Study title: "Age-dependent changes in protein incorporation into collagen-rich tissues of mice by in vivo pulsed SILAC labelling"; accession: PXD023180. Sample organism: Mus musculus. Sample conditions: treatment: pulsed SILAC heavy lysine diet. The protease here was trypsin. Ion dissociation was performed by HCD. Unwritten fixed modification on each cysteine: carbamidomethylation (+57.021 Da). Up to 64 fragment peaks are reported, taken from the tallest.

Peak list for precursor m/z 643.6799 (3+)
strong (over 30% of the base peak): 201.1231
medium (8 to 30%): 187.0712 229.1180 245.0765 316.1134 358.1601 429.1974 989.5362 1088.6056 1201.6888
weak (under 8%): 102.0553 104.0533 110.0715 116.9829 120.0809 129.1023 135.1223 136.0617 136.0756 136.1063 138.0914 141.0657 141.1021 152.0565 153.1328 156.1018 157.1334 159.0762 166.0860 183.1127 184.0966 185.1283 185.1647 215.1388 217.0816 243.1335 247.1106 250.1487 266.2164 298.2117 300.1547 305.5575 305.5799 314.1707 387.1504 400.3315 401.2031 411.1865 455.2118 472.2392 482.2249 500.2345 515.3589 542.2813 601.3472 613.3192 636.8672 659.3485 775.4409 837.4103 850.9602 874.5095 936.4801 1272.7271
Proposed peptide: DLADELALVDVMEDK(+6.02)LK(+6.02), high
Modified residues: a heavy SILAC label on K15 and a heavy SILAC label on K17
Chemical formula: C71[13C]12H141N19O30S
Calculated mass: 1928.0215 Da
Precursor error: -1.9 ppm
Share of listed intensity explained: 77%
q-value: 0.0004
Observed mass: 1928.018 Da
Order not shown by the fragments: D1-L2, D4-L6, M12-E13
Explained peaks:
201.1231,a2
229.1180,b2
989.5362,y8
1088.6056,y9
316.1134,int. ADE
429.1974,int. LADE
245.0765,int. DE
1201.6888,y10
187.0712,int. AD
358.1601,int. DEL
135.1223,y1-H2O
775.4409,y6
1272.7271,y11
874.5095,y7
185.1283,int. LA
400.3315,y3
243.1335,int. EL
300.1547,b3
153.1328,y1
157.1334,int. LA-CO
314.1707,int. ELA
215.1388,int. EL-CO
515.3589,y4
102.0553,imm. E
636.8672,y11²⁺
601.3472,y10²⁺
159.0762,int. AD-CO
266.2164,y2
217.0816,int. DE-CO
850.9602,y15²⁺
104.0533,imm. M
298.2117,int. LAL
136.1063,y1-NH3
250.1487,int. DK(+6.02)